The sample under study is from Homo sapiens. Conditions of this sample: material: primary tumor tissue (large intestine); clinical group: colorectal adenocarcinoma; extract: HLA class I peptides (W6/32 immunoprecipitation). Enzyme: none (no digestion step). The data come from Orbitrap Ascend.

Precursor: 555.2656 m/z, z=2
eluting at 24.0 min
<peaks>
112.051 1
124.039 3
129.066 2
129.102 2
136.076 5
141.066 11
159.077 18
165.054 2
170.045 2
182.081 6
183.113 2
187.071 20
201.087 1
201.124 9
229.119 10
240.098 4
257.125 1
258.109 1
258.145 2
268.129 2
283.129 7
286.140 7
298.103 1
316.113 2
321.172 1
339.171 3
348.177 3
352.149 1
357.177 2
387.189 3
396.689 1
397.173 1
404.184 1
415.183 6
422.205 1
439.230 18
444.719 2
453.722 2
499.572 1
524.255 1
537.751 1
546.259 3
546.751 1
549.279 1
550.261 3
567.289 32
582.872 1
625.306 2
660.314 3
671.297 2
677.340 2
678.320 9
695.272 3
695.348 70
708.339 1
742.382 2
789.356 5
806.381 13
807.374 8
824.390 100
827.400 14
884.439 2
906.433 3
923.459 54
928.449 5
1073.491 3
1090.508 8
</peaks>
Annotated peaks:
182.081 y1+ +Y
283.129 y2+ +T
439.230 y3+ +R
567.289 y4+ +Q
695.348 y5+ +Q
348.177 y5++
824.390 y6+ +E
923.459 y7+ +V
187.071 b2+ +GE
286.140 b3+ +V
415.183 b4+ +E
671.297 b6+ +QQ
827.400 b7+ +R
928.449 b8+ +T
422.205 y3-NH3+
549.279 y4-H2O+
550.261 y4-NH3+
677.340 y5-H2O+
678.320 y5-NH3+
339.171 y5-H2O++
806.381 y6-H2O+
404.184 y6-NH3++
906.433 y7-NH3+
453.722 y7-NH3++
268.129 b3-H2O+
397.173 b4-H2O+
159.077 a2+
258.145 a3+
387.189 a4+
546.259 prec-H2O++
546.751 prec-NH3++
201.124 internal-EV-CO
229.119 internal-EV
240.098 internal-EQ-H2O
257.125 internal-QQ
258.109 internal-EQ
357.177 internal-VEQ
136.076 immonium Y
Candidates:
- GEVEQQRTY [99%]
Molecular formula: C46H72N14O18
Matched intensity: 85%
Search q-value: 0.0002
Protein: Polycomb protein SUZ12 (SUZ12, Q15022)
Order not fixed by the main ion series: G1-E2